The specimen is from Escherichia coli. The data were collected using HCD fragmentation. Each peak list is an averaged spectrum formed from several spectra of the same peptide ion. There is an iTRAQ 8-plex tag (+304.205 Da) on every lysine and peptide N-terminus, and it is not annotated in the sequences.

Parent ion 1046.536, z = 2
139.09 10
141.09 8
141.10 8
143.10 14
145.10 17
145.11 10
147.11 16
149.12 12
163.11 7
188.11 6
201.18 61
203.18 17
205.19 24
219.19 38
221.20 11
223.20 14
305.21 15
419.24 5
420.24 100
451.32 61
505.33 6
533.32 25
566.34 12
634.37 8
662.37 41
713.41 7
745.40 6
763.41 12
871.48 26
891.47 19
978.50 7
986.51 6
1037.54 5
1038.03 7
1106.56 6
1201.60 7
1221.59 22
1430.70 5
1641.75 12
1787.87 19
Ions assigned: 451.32: y1 +K, 566.34: y2 +D, 713.41: y3 +F, 871.48: y5 +GT, 986.51: y6 +D, 1201.60: y8 +SQ, 1430.70: y10 +TQ, 420.24: b1 +D, 533.32: b2 +L, 662.37: b3 +E, 763.41: b4 +T, 891.47: b5 +Q, 978.50: b6 +S, 1106.56: b7 +Q, 1221.59: b8 +D, 1641.75: b12, 745.40: b4-18, 505.33: a2, 634.37: a3, 1037.54: precursor-18^2+, 1038.03: precursor-17^2+, 305.21: tag ion
Sequence: DLETQSQDGTFDK
Confidence: very strong, 99%
Modifications: only the fixed ones; Theoretical neutral mass: 2091.0582 Da; Intensity explained: 58%; Cleavages seen: 11 of 12; Source protein: Small ribosomal subunit protein uS2 (rpsB, P0A7V0); Species: Escherichia coli; Order not shown by the fragments: G9-T10